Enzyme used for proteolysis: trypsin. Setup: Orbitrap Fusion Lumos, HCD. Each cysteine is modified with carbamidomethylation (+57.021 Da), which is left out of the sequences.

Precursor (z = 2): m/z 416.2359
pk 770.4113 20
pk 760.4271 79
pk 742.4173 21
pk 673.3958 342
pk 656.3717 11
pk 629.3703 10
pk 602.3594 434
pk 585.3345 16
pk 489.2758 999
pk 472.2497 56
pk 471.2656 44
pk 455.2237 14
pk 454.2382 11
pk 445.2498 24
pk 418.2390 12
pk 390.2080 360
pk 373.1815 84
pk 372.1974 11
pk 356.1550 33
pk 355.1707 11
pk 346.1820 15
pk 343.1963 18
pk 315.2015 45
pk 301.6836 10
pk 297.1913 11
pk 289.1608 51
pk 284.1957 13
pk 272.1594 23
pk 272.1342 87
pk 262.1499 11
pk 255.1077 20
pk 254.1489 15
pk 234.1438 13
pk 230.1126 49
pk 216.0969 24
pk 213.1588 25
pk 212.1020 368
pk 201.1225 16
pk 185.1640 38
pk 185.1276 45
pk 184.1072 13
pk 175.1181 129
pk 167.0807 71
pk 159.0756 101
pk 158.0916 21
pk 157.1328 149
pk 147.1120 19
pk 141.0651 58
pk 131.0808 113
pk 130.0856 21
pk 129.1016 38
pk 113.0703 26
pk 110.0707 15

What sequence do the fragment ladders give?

The precursor ion (m/z 416.2359, charge 2+) has a neutral mass of 830.457 Da.

Take water plus a proton (19.018) as the start and read the y series from the C-terminus:
y1 175.1181: +156.1003 = R
y2 289.1608: +114.0427 = N
y3 390.2080: +101.0472 = T
y4 489.2758: +99.0678 = V
y5 602.3594: +113.0836 = L/I
y6 673.3958: +71.0364 = A
y7 760.4271: +87.0313 = S
Taking the last y ion from MH+ leaves 71.04 = A

The b series is read from the N-terminus and starts from a proton (1.007):
b2 159.0756: +158.0683 = a gap that may be A + S, or G + T (this step gives no order)
b3 230.1126: +71.0370 = A
b4 343.1963: +113.0837 = L/I

The peptide assignment is ASAIVTNR, for which the calculated mass is 830.461 Da. The masses do not tell L from I, so that choice is not read from the ladders.

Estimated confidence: 99%
Fragment matches: 131.08: a2; 141.07: b2-H2O; 157.13: int(AI-CO); 158.09: y1-NH3; 159.08: b2; 175.12: y1; 185.13: int(AI); 185.16: int(IV-CO); 201.12: int(VT); 212.10: b3-H2O; 213.16: int(IV); 216.10: int(TN); 230.11: b3; 254.15: int(SAI-H2O); 272.13: y2-NH3; 272.16: int(SAI); 284.20: int(AIV); 289.16: y2; 301.68: y5^2+; 315.20: a4; 343.20: b4; 372.20: y3-H2O; 373.18: y3-NH3; 390.21: y3; 471.27: y4-H2O; 472.25: y4-NH3; 489.28: y4; 585.33: y5-NH3; 602.36: y5; 656.37: y6-NH3; 673.40: y6; 742.42: y7-H2O; 760.43: y7